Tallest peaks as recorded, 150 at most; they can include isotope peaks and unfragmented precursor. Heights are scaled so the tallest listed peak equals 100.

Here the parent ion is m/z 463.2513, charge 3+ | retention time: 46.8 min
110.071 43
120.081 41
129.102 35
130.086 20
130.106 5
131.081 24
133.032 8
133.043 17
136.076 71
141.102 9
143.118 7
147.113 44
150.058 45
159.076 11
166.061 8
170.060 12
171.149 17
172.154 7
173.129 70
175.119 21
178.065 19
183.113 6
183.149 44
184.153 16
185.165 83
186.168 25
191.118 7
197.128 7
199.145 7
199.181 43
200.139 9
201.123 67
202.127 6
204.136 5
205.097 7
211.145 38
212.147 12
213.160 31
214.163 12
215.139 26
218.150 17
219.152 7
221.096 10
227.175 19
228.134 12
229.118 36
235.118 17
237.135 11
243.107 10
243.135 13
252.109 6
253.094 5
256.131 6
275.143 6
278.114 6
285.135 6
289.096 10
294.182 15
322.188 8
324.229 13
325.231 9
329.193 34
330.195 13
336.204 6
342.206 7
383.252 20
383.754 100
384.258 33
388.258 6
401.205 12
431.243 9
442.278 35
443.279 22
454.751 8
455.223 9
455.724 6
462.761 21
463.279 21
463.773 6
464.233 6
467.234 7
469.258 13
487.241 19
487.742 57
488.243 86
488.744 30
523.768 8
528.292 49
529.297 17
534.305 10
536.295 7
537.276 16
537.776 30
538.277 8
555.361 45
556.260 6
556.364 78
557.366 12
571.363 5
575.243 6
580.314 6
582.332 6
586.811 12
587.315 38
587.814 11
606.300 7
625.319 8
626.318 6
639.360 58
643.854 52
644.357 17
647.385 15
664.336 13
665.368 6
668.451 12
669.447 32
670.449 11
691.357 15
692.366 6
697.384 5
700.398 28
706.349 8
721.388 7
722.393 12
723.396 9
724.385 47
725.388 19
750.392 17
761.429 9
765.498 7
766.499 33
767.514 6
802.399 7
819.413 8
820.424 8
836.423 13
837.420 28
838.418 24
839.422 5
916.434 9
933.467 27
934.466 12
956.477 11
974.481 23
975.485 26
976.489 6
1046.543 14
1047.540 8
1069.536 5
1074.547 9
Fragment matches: y1 +K = 147.113 | y2 +F = 294.182 | y3 +H = 431.243 | y4 +P = 528.292 | y5 +Y = 691.357 | y6 +Q = 819.413 | y7 +N = 933.467 | y7++ = 467.234 | y8 +L = 1046.543 | y8++ = 523.768 | y9++ +I = 580.314 | b2 +VE = 229.118 | b3 +I = 342.206 | b6 +LNQ = 697.384 | y1-H2O = 129.102 | y1-NH3 = 130.086 | y6-NH3 = 802.399 | y7-NH3 = 916.434 | a2 = 201.123 | H immonium = 110.071 | F immonium = 120.081 | Y immonium = 136.076 | y1-H2O isotope = 130.106 | a2 isotope = 202.127 | y4 isotope = 529.297 | y5 isotope = 692.366 | y6 isotope = 820.424 | y7 isotope = 934.466 | y8 isotope = 1047.540
Likeliest peptide: VEILNQYPHFK
ID confidence: firm
Modifications: none
Monoisotopic mass: 1386.7296 Da
Mass error: +1.8 ppm
Intensity explained: 21%
From protein: Epoxide hydrolase 1 (Ephx1, Q9D379)
Position in protein: 107-117
Measured neutral mass: 1386.732 Da
Cleavage: one end was not made by the enzyme
Stretches of unproven order: V1-E2

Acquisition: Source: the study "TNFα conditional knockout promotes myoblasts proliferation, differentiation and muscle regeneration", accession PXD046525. The sample derives from Mus musculus. Sample conditions: material: primary myoblasts; genotype: floxed control (Tnf flox); time: 2 days differentiation; extract: cytoplasmic protein fraction. Proteins were subjected to digestion with trypsin. For these measurements the instrument was Orbitrap Exploris 480 and fragmentation was done by HCD.